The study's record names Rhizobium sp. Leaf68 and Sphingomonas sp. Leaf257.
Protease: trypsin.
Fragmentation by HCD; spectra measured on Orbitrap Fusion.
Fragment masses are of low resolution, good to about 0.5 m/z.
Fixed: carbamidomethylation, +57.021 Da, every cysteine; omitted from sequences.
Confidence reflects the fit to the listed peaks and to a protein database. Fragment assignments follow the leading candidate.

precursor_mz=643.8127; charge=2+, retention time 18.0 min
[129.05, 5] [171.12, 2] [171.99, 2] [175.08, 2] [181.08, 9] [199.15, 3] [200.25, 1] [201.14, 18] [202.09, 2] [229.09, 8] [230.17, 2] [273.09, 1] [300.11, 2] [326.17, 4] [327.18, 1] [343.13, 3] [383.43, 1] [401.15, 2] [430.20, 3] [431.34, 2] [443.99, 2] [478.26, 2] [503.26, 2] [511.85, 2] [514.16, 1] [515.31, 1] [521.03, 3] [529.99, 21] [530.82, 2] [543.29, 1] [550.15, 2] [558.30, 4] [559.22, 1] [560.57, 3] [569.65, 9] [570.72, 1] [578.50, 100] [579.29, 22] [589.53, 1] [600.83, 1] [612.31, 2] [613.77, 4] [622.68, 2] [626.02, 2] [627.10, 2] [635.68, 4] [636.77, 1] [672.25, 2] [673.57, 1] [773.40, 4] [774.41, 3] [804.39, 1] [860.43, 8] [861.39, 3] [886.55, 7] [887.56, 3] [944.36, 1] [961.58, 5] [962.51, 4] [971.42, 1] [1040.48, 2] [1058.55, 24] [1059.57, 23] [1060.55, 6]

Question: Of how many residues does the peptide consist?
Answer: Number of residues: 12.

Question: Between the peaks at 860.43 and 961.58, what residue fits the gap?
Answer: A residue mass of 101.05, that of threonine (T), matches the observed gap of 101.15.

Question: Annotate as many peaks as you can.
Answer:
175.08 → y1
343.13 → y3
430.20 → y4
558.30 → y5
773.40 → y7
860.43 → y8
961.58 → y9
1058.55 → y10
529.99 → y10 2+
578.50 → y11 2+
229.09 → b2
1040.48 → y10-H2O
201.14 → a2
559.22 → y5 isotope
861.39 → y8 isotope
962.51 → y9 isotope

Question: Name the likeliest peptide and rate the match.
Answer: MPPTSTNQSPAR
Conf.: 99%

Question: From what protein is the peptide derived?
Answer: Malonic semialdehyde reductase (HKX05_09110, A0ABX1UK41, Sphingomonas sanguinis), residues 42 to 53; the same sequence is also encoded elsewhere (other genes: 5).

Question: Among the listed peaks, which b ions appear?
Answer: b2.